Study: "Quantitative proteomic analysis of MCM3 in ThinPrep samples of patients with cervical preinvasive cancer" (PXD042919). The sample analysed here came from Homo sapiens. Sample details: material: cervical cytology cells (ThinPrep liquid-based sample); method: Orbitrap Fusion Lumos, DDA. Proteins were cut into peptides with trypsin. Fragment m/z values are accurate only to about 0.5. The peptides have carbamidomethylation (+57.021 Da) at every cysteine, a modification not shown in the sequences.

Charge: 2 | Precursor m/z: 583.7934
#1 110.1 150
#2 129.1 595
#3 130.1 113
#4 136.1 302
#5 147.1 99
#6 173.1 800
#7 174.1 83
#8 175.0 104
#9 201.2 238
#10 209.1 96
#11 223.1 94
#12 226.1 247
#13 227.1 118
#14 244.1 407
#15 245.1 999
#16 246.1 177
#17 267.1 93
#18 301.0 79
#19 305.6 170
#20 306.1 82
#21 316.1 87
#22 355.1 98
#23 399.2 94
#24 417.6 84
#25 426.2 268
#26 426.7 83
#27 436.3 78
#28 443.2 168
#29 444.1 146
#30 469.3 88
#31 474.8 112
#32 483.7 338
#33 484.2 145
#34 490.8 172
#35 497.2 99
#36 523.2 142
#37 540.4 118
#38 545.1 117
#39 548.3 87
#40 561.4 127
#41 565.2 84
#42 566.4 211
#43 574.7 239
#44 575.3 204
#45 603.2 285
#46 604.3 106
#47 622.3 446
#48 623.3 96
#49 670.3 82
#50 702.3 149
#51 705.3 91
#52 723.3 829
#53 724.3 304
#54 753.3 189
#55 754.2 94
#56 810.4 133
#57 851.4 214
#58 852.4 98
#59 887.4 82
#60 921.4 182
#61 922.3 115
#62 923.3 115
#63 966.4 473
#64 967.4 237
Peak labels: y(1) (175.0); y(3) (436.3); y(4) (565.2); y(5) (622.3); y(6) (723.3); y(7) (851.4); y(8) (966.4); y(8)++ (483.7); y(9)++ (540.4); b(2) (201.2); b(3) (316.1); y(4)-NH3 (548.3); y(6)-H2O (705.3); b(4)-H2O (426.2); a(2) (173.1); p-H2O++ (574.7); y(5) isotope (623.3); y(6) isotope (724.3); y(7) isotope (852.4); y(8) isotope (967.4)
Leading candidate: SIDKTGENFR
Conf.: 0.99
Mods: none
Elemental formula: C49H79N15O18
Monoisotopic mass: 1165.5728 Da
Error: -0.4 ppm
Explained intensity: 41%
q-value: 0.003
Organism: Homo sapiens
Neutral mass: 1165.572 Da
Cleavage: one end was not made by the enzyme
Order not fixed by the main ion series: N8-F9